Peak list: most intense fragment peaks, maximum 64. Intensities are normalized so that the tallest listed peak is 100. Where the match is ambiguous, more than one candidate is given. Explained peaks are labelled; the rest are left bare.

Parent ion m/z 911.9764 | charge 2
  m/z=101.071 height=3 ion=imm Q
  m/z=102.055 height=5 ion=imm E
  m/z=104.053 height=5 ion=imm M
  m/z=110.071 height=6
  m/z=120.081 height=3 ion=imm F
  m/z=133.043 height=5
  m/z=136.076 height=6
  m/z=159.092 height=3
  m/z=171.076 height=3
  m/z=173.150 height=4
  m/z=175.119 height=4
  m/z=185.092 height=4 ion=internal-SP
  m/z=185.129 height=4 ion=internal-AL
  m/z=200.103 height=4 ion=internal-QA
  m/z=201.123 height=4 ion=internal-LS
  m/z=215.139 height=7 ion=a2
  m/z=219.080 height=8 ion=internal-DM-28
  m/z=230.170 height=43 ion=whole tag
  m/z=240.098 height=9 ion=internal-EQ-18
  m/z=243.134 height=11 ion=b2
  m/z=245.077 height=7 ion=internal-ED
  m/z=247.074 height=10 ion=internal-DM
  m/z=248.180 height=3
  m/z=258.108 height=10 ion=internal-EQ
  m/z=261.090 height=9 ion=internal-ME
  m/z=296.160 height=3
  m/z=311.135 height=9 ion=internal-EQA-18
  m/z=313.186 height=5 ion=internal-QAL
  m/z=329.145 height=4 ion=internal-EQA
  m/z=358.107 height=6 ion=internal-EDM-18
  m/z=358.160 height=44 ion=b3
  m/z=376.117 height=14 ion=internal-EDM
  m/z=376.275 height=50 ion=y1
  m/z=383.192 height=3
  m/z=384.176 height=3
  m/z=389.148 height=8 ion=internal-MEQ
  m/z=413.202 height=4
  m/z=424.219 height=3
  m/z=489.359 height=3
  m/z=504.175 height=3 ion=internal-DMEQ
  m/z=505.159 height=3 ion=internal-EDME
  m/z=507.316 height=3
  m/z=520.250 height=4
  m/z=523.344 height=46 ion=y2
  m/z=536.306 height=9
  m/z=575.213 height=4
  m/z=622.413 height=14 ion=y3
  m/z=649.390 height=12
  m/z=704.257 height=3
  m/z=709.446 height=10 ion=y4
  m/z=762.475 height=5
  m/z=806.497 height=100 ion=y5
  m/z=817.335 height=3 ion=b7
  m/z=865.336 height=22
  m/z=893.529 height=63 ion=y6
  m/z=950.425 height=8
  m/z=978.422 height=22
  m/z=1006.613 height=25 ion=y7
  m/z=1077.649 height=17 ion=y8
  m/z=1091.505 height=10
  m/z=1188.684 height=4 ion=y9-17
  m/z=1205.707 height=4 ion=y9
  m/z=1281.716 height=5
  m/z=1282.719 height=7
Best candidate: LEDMEQALSPSVFK(tmt)
ID confidence: 99%
Modified residues: a TMT 6/10/11-plex tag on K14
Molecular formula: C78[13C]4H132N17[15N]O26S
Theoretical neutral mass: 1821.9385 Da
Mass error: -0.2 ppm
Bonds covered: 11 of 13
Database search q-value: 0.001
From protein: Plasma protease C1 inhibitor (SERPING1, P05155)
Taxon: Homo sapiens
Neutral mass: 1821.938 Da
Order not shown by the fragments: L1-E2, M4-E5

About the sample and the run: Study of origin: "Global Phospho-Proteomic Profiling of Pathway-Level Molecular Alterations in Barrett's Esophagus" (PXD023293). Sample species: Homo sapiens. Experimental condition: material: esophageal biopsy; multiplexed: Barrett's esophagus, paired adjacent normal and non-Barrett's control biopsies. The enzyme used for digestion was trypsin. The experiment used Q Exactive HF-X as its mass spectrometer. Charge deconvolution was applied to those fragments whose charge was readable.